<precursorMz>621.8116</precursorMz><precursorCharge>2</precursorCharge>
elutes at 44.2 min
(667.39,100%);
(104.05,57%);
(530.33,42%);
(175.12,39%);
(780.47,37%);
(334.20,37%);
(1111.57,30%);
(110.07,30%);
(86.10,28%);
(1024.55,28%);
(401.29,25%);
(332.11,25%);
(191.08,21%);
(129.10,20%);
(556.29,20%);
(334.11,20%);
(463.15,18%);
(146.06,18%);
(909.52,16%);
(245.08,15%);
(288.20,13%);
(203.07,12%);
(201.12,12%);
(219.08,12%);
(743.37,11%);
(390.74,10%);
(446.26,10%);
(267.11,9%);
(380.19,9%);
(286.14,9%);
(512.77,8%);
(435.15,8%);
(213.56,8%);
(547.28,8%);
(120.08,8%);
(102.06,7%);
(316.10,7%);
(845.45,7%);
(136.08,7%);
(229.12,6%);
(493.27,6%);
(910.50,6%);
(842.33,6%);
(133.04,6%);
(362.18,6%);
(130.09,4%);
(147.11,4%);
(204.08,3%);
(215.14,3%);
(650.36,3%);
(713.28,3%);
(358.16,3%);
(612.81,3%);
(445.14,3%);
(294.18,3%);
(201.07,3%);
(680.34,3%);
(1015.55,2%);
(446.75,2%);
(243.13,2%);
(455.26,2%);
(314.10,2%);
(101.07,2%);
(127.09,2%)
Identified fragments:
86.10	Imm-L/I
102.06	Imm-E
104.05	Imm-M
110.07	Imm-H
175.12	y1
191.08	a2
201.07	b2-H2O
203.07	SD internal
215.14	EI-CO internal
219.08	b2
243.13	EI internal
245.08	DE internal
267.11	HE internal
288.20	y2
314.10	SDE-H2O internal
316.10	b3-H2O
332.11	SDE internal
334.11	b3
334.20	y5++
358.16	DEI internal
362.18	EIH-H2O internal
380.19	EIH internal
390.74	y6++
401.29	y3
435.15	a4
445.14	b4-H2O
446.26	y7-H2O++
446.75	y7-NH3++
455.26	y7++
463.15	b4
493.27	IHEI internal
512.77	y8++
530.33	y4
547.28	y9-H2O++
556.29	y9++
612.81	precursor-H2O++
650.36	y5-NH3
667.39	y5
713.28	b6
780.47	y6
842.33	b7
909.52	y7
1024.55	y8
1111.57	y9
Interpretation: MSDEIHEIIR
How sure: 99%
Chemical formula: C52H87N15O18S | Theoretical neutral mass: 1241.6074 Da | Explained intensity: 84% | Bond coverage: 9 of 9 | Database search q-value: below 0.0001 | Species: Dreissena polymorpha | Precursor neutral mass: 1241.609 Da | Order taken from the database: none

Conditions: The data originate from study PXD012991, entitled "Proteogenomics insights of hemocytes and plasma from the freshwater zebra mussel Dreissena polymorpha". organism=Dreissena polymorpha. Digestion of the proteins employed trypsin. The instrument used was Q Exactive.